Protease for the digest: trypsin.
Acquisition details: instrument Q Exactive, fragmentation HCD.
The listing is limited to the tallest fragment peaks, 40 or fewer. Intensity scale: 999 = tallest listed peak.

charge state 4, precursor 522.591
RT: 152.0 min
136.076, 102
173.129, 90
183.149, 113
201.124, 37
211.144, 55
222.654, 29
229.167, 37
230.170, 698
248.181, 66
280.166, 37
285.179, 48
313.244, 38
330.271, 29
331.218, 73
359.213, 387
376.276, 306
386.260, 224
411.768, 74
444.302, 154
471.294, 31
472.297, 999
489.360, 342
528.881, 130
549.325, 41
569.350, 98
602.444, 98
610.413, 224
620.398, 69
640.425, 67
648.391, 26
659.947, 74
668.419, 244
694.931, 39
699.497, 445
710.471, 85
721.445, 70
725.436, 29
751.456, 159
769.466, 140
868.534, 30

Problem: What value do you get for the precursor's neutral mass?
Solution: Using (m/z − 1.00728) × 4, the mass is 2086.335 Da.

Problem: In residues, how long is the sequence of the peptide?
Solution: It contains 12 residues.

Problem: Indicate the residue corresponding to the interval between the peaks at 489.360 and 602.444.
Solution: gap=113.084; residue=leucine or isoleucine (L/I); residue mass=113.084

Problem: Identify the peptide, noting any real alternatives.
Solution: (tmt)-EIPVTVYK(tmt)PIIK(tmt)
Probability: 99%

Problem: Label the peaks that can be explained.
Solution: 472.297 b2 | 230.170 tag ion | 699.497 y4 | 359.213 b1 | 489.360 y2 | 376.276 y1 | 668.419 b4 | 610.413 y6^2 | 751.456 b5-H2O | 444.302 a2 | 769.466 b5 | 528.881 y5^2 | 183.149 int. IP-CO | 136.076 imm Y | 602.444 y3 | 569.350 b3 | 173.129 int. VT-CO | 710.471 y8^2 | 659.947 y7^2 | 331.218 a1 | 721.445 int. TVYK(tmt) | 620.398 int. VYK(tmt) | 640.425 a4 | 211.144 int. IP | 694.931 b8^2 | 201.124 int. VT | 868.534 b6

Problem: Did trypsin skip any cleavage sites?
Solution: Zero missed sites.

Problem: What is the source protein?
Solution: Isoform 2 of Periostin (POSTN, Q15063-2), residues 663 to 674.

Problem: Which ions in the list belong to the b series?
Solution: b1, b2, b3, b4, b5, b6 and b8.